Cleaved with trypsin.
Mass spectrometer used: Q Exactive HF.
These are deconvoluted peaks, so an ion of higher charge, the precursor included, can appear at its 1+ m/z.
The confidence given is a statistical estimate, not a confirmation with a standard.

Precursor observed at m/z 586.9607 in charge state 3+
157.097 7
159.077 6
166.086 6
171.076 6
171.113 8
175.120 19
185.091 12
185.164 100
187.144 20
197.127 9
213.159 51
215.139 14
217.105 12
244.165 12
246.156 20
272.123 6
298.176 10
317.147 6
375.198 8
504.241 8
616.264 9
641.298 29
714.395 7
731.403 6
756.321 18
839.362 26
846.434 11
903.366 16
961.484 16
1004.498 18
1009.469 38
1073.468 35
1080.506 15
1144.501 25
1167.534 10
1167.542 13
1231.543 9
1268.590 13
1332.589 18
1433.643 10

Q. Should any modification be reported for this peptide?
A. Yes, the following: oxidation on M10.

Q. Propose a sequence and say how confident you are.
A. IVLTTSAGIM(ox)DHEEAR
Match probability: 0.99

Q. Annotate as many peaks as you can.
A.
* 175.120 = y1 +R
* 246.156 = y2 +A
* 375.198 = y3 +E
* 504.241 = y4 +E
* 641.298 = y5 +H
* 756.321 = y6 +D
* 903.366 = y7 +M(ox)
* 1073.468 = y9 +GI
* 1144.501 = y10 +A
* 1231.543 = y11 +S
* 616.264 = y11^2
* 1332.589 = y12 +T
* 1433.643 = y13 +T
* 213.159 = b2 +IV
* 839.362 = y7-64
* 1009.469 = y9-64
* 1080.506 = y10-64
* 1167.534 = y11-64
* 1268.590 = y12-64
* 185.164 = a2
* 159.077 = int SA
* 171.113 = int GI
* 187.144 = int LT-28
* 197.127 = int LT-18
* 215.139 = int LT
* 317.147 = int TSAG

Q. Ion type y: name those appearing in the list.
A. y1, y2, y3, y4, y5, y6, y7, y9, y10, y11, y12 and y13.

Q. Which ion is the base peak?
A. The annotation at m/z 185.164 is a2, which stands for the first 2 residues (IV), charge 1+, minus CO.